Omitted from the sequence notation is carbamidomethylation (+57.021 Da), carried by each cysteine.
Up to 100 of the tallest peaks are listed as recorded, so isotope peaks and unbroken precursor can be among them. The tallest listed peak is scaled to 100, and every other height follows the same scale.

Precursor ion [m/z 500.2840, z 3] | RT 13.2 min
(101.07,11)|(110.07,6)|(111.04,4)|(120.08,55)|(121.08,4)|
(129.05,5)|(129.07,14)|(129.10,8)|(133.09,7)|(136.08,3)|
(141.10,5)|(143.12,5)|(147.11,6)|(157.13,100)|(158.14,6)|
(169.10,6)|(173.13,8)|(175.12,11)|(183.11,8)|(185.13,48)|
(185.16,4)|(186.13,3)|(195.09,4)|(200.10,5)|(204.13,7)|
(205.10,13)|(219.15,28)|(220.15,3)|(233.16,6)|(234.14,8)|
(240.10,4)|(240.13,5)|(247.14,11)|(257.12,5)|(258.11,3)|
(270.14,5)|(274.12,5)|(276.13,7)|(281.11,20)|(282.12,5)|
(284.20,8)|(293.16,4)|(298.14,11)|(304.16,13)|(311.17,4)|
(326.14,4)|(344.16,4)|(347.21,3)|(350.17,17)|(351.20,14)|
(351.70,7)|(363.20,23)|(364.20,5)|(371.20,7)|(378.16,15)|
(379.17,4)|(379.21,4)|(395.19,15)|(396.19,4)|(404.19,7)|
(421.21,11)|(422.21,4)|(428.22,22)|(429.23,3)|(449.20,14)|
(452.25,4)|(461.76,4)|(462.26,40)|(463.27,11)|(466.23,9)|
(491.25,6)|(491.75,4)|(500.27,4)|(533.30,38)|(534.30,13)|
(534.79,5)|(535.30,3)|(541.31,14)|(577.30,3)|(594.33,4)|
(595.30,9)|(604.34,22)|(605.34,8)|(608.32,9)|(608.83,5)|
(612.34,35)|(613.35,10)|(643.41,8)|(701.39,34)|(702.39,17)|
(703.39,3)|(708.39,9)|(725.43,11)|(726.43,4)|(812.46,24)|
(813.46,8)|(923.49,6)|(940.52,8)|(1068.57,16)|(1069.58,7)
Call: AIVFGAQSIALGHSK
Assignment confidence: confident
Lower-ranked matches: -
Elemental formula: C68H111N19O19; Error: -0.1 ppm; Bonds covered: 12 of 14; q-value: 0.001; Protein match: Probable acetyl-CoA acetyltransferase (DDB_G0271544, Q86AD9); Protein positions: 116-130; Taxon: Dictyostelium discoideum; Precursor neutral mass: 1497.830 Da; Order taken from the database: A1-I2, G5-A6
Peak annotations:
101.07 imm. Q
110.07 imm. H
120.08 imm. F
121.08 imm. F iso1
129.10 y1-H2O
147.11 y1
157.13 a2
158.14 a2 iso1
185.13 b2
186.13 b2 iso1
234.14 y2
257.12 GAQ internal
276.13 FGA internal
282.12 GHS internal
284.20 b3
304.16 VFG internal
344.16 GAQS internal
371.20 y3
379.21 ALGH internal
404.19 FGAQ internal
428.22 y4
429.23 y4 iso1
461.76 y9-H2O++
534.79 y11++
541.31 y5
594.33 y6-H2O
608.32 y12++
608.83 y12++ iso1
612.34 y6
613.35 y6 iso1
725.43 y7
726.43 y7 iso1
812.46 y8
813.46 y8 iso1
923.49 y9-NH3
940.52 y9
1068.57 y11
1069.58 y11 iso1

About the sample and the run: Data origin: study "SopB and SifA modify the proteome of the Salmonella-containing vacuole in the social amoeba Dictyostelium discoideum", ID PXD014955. The study's record names Dictyostelium discoideum and Salmonella enterica subsp. enterica serovar Typhimurium str. 14028S. The sample: fraction: gel slice 6. Digestion: trypsin. Setup: Q Exactive, HCD.